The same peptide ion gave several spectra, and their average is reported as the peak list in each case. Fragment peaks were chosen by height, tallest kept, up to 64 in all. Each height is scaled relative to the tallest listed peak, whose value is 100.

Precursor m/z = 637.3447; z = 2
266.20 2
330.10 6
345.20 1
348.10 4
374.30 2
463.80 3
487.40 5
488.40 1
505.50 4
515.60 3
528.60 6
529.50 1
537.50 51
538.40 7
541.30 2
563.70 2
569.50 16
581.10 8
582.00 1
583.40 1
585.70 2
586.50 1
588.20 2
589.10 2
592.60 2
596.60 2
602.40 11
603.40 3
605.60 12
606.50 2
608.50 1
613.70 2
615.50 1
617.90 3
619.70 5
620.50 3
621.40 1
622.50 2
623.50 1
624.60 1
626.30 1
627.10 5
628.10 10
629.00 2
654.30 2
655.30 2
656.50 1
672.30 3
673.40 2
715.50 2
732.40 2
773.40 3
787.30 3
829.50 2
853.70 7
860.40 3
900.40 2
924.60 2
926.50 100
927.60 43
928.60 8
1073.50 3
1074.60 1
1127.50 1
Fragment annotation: b3-H2O 330.10, b3 348.10, y3 374.30, y8^2 463.80, y4 487.40, y4 M+1 488.40, y9^2 537.50, y10^2 581.10, y5 602.40, y5 M+1 603.40, p-H2O^2 628.10, b6 672.30, y6 715.50, b7 787.30, y8 926.50, y8 M+1 927.60, y9 1073.50, y9 M+1 1074.60
Sequence: ISM[Oxidation]PNIDLNLK
Confidence: near certain
Calculated mass: 1272.6748 Da
Intensity explained: 66%
Bonds covered: 7 of 10
Stretches of unproven order: P4-N5, N9-K11

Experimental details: The sample originates from Rattus norvegicus. The data were collected using CID fragmentation. Low-resolution MS/MS; allow 0.5 m/z on fragment masses.